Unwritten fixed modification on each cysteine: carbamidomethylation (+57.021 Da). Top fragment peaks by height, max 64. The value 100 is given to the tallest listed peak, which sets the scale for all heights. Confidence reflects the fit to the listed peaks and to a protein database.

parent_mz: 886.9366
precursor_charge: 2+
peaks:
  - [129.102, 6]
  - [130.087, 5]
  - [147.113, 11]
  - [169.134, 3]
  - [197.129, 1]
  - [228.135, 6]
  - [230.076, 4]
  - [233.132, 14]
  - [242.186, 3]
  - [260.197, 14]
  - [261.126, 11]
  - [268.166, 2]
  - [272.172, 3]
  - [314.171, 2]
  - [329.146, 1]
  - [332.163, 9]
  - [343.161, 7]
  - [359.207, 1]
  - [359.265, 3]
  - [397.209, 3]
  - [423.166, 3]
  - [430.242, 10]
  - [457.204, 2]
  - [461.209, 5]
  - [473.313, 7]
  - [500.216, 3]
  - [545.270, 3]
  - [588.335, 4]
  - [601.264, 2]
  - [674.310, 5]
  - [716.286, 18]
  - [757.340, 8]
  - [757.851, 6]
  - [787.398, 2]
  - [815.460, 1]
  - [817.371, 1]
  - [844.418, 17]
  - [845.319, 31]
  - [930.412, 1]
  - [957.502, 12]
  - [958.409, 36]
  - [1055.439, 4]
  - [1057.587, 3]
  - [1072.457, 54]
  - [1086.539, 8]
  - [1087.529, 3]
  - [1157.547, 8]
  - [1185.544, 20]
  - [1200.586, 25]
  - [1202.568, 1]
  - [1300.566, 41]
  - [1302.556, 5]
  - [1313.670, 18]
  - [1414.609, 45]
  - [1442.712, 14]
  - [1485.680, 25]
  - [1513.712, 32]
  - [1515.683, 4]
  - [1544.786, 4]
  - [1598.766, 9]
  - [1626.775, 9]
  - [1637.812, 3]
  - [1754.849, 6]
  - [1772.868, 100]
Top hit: [Acetyl]-ADRDTDELNIDNVIK 99%
Matched intensity: 65%
Neutral mass: 1771.859 Da
Residues whose order the peaks leave open: A1-D2, R3-D4
Labelled peaks:
1772.87,precursor
1072.46,b9
1414.61,b12
1300.57,b11
958.41,b8
845.32,b7
1185.54,b10
716.29,b6
260.20,y2
147.11,y1
1598.77,a14
1626.78,b14
1157.55,a10
757.34,b13²⁺
473.31,y4
343.16,internal-NID
129.10,y1-H2O
228.14,internal-LN
130.09,y1-NH3
1055.44,b9-NH3
1544.79,y13
230.08,internal-DN
588.34,y5
423.17,b7²⁺
500.22,b4
1057.59,y9
242.19,y2-H2O
359.27,y3
601.26,b5
457.20,internal-NIDN
930.41,a8
329.15,internal-DNV
815.46,y7

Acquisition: The study covers Spodoptera frugiperda and Trichoplusia ni. Experimental condition: strain: High Five; material: cells; extract: tryptic peptides, high pH reversed-phase prefractionated; method: MaxQuant Andromeda peak list, HCD FTMS. The proteins were cleaved with trypsin. The software merged each recognised isotope cluster into one peak at charge 1.